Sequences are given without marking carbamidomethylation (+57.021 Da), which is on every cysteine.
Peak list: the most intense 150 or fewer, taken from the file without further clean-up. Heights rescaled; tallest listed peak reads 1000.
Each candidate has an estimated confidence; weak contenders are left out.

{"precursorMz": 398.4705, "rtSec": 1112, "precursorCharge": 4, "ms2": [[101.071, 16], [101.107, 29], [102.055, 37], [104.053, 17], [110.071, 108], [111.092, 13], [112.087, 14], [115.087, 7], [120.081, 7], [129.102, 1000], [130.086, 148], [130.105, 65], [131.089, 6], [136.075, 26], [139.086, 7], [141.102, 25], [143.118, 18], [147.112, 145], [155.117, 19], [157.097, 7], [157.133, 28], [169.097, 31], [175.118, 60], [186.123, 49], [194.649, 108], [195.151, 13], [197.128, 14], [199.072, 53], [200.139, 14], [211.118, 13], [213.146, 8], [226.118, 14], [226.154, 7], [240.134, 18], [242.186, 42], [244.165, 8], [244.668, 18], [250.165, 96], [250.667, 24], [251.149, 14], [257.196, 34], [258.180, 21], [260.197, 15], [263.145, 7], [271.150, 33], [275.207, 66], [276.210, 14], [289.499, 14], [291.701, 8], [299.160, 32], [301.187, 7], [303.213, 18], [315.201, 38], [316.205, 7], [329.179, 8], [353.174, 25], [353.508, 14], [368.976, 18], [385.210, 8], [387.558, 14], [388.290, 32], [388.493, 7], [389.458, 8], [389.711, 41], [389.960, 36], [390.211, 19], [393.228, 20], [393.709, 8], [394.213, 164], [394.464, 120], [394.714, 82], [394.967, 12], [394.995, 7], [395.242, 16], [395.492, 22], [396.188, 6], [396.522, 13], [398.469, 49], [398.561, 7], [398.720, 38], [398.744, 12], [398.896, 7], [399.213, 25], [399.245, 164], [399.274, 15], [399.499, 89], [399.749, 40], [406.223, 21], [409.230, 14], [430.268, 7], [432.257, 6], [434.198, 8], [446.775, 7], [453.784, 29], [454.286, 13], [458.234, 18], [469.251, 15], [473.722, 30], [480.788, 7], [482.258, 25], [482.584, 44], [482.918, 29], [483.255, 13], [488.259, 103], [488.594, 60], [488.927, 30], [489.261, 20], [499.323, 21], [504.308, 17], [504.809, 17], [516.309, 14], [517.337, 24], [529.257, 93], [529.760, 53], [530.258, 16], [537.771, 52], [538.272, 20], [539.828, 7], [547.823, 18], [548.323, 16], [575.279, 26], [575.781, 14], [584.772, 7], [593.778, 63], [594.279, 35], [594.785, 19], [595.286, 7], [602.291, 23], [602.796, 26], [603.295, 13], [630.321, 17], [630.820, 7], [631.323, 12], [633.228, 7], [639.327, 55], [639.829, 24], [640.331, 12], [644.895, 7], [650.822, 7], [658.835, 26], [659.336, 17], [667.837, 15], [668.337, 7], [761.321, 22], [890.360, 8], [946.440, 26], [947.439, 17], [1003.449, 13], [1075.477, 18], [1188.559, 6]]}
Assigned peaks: 147.112: y1 +K, 275.207: y2 +K, 388.290: y3 +L, 194.649: y3^2, 517.337: y4 +E, 575.279: y9^2, 639.327: y10^2 +K, 469.251: y11^3 +K, 488.259: y12^3 +G, 186.123: b2 +KG, 537.771: b9^2, 602.291: b10^2 +E, 658.835: b11^2 +L, 482.258: b12^3 +K, 129.102: y1-18, 130.086: y1-17, 257.196: y2-18, 258.180: y2-17, 499.323: y4-18, 250.165: y4-18^2, 630.321: y10-18^2, 169.097: b2-17, 213.146: b4-17^2, 406.223: b7-17^2, 529.257: b9-17^2, 593.778: b10-17^2, 101.107: a1, 394.213: prec-17^4, 398.469: prec^4, 102.055: Imm-E, 104.053: Imm-M, 112.087: Imm-R-17, 130.105: y1-18 isotope, 131.089: y1-17 isotope, 195.151: y3^2 isotope, 250.667: y4-18^2 isotope, 276.210: y2 isotope, 394.464: prec-17^4 isotope, 394.714: prec-17^4 2nd isotope, 394.967: prec-17^4 3rd isotope, 398.720: prec^4 isotope, 488.594: y12^3 isotope, 488.927: y12^3 2nd isotope, 489.261: y12^3 3rd isotope, 529.760: b9-17^2 isotope, 530.258: b9-17^2 2nd isotope, 538.272: b9^2 isotope, 575.781: y9^2 isotope, 594.279: b10-17^2 isotope, 594.785: b10-17^2 2nd isotope, 595.286: b10-17^2 3rd isotope, 602.796: b10^2 isotope, 603.295: b10^2 2nd isotope, 630.820: y10-18^2 isotope, 639.829: y10^2 isotope, 640.331: y10^2 2nd isotope, 659.336: b11^2 isotope
Leading candidate: KGKKDRDMDELKK, secure, 99%
Formula: C66H119N21O22S; Precursor mass error: -1.9 ppm; Matched intensity: 64%; Bonds covered: 8 of 12; Source protein: Sodium/potassium-transporting ATPase subunit alpha-1 (ATP1A1, P05023); Taxon: Homo sapiens; Observed mass: 1589.853 Da

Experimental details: Material from Homo sapiens was analysed. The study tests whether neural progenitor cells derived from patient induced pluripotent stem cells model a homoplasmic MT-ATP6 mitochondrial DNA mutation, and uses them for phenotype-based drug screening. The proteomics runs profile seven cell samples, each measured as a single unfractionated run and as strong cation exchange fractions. Protease used: trypsin. The peptide ions were fragmented by HCD.